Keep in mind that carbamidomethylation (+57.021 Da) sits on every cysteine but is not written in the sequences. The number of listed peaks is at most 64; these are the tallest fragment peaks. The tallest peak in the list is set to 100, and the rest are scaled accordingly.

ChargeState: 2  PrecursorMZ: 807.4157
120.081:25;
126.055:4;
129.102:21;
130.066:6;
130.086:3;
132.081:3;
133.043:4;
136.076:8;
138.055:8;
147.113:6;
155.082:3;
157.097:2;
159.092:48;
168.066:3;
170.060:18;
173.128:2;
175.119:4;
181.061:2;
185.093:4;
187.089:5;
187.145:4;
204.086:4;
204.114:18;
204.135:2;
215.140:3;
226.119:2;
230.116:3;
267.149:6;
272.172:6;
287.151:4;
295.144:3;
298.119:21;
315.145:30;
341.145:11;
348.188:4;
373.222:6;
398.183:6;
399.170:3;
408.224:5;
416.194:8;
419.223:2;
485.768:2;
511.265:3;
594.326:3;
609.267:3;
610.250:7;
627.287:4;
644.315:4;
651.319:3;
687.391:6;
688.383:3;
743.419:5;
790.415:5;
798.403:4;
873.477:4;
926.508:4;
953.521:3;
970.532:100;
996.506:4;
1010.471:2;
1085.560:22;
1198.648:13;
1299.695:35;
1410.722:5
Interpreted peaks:
157.097: int(PS-CO)
159.092: imm. W
175.119: y1
185.093: int(PS)
187.145: int(TL-CO)
215.140: int(TL)
230.116: int(QT)
272.172: y2
287.151: a2
298.119: b2-NH3
315.145: b2
373.222: y3
398.183: b3-H2O
399.170: b3-NH3
416.194: b3
485.768: y9++
511.265: b4-H2O
873.477: y8
970.532: y9
1085.560: y10
1198.648: y11
1299.695: y12
1410.722: y13-NH3
Possible peptides:
1. WQTLDPSVNTVTPR - secure
Elemental formula: C71H112N20O23
Share of listed intensity explained: 59%
Source protein: Attractin (atrn, A0A8C4I4W0)
Residues: 356-369
Measured neutral mass: 1612.817 Da

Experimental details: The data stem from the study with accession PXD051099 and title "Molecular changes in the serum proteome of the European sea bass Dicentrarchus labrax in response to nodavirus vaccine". Organism: Dicentrarchus labrax. Sample details: material: blood serum. Peptides were generated by digestion with trypsin. Measurements were performed with Orbitrap Exploris 480 as the instrument.